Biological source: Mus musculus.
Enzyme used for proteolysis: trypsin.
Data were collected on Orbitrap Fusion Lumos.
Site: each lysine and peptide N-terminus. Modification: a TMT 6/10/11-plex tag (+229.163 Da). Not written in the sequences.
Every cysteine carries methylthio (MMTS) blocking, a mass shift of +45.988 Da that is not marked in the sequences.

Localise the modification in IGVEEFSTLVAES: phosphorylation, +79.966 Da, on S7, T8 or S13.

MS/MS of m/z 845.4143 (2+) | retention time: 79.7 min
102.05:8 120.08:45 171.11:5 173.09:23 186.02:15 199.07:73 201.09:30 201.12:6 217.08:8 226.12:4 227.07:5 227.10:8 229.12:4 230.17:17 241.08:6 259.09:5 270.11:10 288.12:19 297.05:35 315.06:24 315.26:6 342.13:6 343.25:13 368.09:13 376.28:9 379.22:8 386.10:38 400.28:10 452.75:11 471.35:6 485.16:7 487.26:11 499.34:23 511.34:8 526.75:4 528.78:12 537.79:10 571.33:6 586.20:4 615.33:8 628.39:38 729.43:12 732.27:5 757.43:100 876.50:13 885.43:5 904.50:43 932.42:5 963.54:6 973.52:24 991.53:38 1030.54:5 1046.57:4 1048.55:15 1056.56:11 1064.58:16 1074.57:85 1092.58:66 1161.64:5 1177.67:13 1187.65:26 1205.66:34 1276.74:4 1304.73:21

S13 carries the modification: IGVEEFSTLVAES(ph). Evidence: y(3) at 386.10, b(8) at 1092.58 and b(9) at 1205.66. Fits S13. Does not fit T8. Ion evidence (y(3) at 386.10, b(7) at 991.53 and b(8) at 1092.58) fits S13, not S7.

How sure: confident
Peak identities: 102.05 -> imm. E; 120.08 -> imm. F; 171.11 -> internal-VA; 173.09 -> internal-AE-CO; 186.02 -> y(1); 201.09 -> internal-AE; 201.12 -> internal-VE-CO; 217.08 -> y(2)-H3PO4; 229.12 -> internal-VE; 230.17 -> tag ion; 241.08 -> internal-EE-H2O; 259.09 -> internal-EE; 288.12 -> y(3)-H3PO4; 297.05 -> y(2)-H2O; 315.06 -> y(2); 315.26 -> a(1); 343.25 -> b(1); 368.09 -> y(3)-H2O; 386.10 -> y(3); 400.28 -> b(2); 471.35 -> a(3); 485.16 -> y(4); 499.34 -> b(3); 628.39 -> b(4); 729.43 -> a(5); 757.43 -> b(5); 876.50 -> a(6); 904.50 -> b(6); 963.54 -> a(7); 973.52 -> b(7)-H2O; 991.53 -> b(7); 1064.58 -> a(8); 1074.57 -> b(8)-H2O; 1092.58 -> b(8); 1177.67 -> a(9); 1187.65 -> b(9)-H2O; 1205.66 -> b(9); 1276.74 -> a(10); 1304.73 -> b(10)